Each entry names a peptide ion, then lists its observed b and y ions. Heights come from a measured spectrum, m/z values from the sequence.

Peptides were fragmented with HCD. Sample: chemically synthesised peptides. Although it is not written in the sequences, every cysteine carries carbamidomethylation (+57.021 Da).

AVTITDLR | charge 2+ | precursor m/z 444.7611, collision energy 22
171.1128 350 b2
175.1190 10 y1
272.1605 130 b3
288.2030 190 y2
359.7083 140 y6++
385.2445 10 b4
403.2299 50 y3
409.2425 20 y7++
504.2776 460 y4
617.3617 210 y5
718.4094 999 y6

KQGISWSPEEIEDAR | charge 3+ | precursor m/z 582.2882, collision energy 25
175.1190 20 y1
246.1561 130 y2
302.1585 40 y5++
350.6925 20 b6++
361.1830 50 y3
366.6798 10 y6++
394.2085 50 b7++
427.2664 50 b4
442.7349 20 b8++
479.7274 999 y8++
490.2256 210 y4
507.2562 40 b9++
514.2984 40 b5
523.2435 120 y9++
571.7775 80 b10++
603.3097 140 y5
628.3195 20 b11++
700.3777 90 b6
732.3522 130 y6
787.4097 300 b7
861.3948 50 y7
958.4476 150 y8
1013.5051 20 b9
1045.4796 10 y9
1142.5476 30 b10

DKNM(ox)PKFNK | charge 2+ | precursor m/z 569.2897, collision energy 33
147.1128 320 y1
244.1292 519 b2
261.1557 280 y2
358.1721 380 b3
408.2242 390 y3
447.7287 160 y7++
505.2075 180 b4
511.7762 420 y8++
633.3719 999 y5
780.4073 240 y6
877.4236 230 b7
894.4502 430 y7

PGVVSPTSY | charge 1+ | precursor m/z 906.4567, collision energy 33
155.0815 450 b2
182.0812 50 y1
254.1499 919 b3
269.1132 170 y2
353.2183 320 b4
370.1609 90 y3
440.2504 519 b5
467.2137 999 y4
537.3031 100 b6
554.2457 579 y5
638.3508 60 b7
725.3828 90 b8

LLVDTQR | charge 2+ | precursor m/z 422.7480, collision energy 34
175.1190 170 y1
227.1754 210 b2
303.1775 20 y2
404.2252 480 y3
519.2521 390 y4
618.3206 999 y5
731.4046 220 y6

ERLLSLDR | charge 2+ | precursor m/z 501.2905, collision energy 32
175.1190 999 y1
286.1510 140 b2
290.1459 40 y2
399.2350 30 b3
403.2299 70 y3
436.7693 889 y7++
490.2620 450 y4
512.3191 100 b4
599.3511 140 b5
603.3461 360 y5
712.4352 150 b6
716.4301 539 y6
827.4622 879 b7

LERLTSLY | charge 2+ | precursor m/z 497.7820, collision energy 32
182.0812 999 y1
243.1339 20 b2
295.1652 120 y2
350.7030 30 b6++
399.2350 100 b3
512.3191 40 b4
613.3668 120 b5
700.3988 909 b6
752.4301 80 y6
813.4828 759 b7
881.4727 60 y7

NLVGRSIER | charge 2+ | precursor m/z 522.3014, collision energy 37
175.1190 999 y1
228.1343 599 b2
304.1616 60 y2
327.2027 150 b3
330.6930 20 y5++
359.2037 60 y6++
408.7379 110 y7++
417.2456 60 y3
465.2800 80 y8++
504.2776 250 y4
540.3253 70 b5
627.3573 50 b6
660.3787 70 y5
717.4002 70 y6
740.4413 60 b7
816.4686 80 y7
869.4839 410 b8

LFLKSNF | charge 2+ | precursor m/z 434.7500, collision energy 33
166.0863 240 y1
261.1598 569 b2
280.1292 90 y2
367.1612 180 y3
374.2438 30 b3
495.2562 709 y4
589.3708 30 b5
608.3402 999 y5
703.4138 30 b6
755.4086 430 y6

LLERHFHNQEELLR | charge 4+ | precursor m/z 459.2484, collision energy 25
175.1190 225 y1
201.1472 50 y3++
227.1754 100 b2
288.2030 575 y2
349.8543 25 b8+++
392.5405 350 b9+++
401.2871 999 y3
435.5547 450 b10+++
451.2405 150 y7++
467.2563 200 b7++
478.5689 150 b11+++
493.5919 50 y11+++
512.3191 150 b4
524.2778 325 b8++
530.3297 849 y4
536.6061 699 y12+++
574.3008 999 y13+++
588.3071 599 b9++
652.8284 599 b10++
659.3723 300 y5
717.3497 425 b11++
796.4464 50 b6

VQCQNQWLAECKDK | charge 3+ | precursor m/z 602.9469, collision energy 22
228.1343 234 b2
388.1649 21 b3
646.3086 21 y10++
710.3379 85 y11++
750.3451 64 y6
758.3250 21 b6
790.3532 999 y12++
854.3825 64 y13++
863.4291 42 y7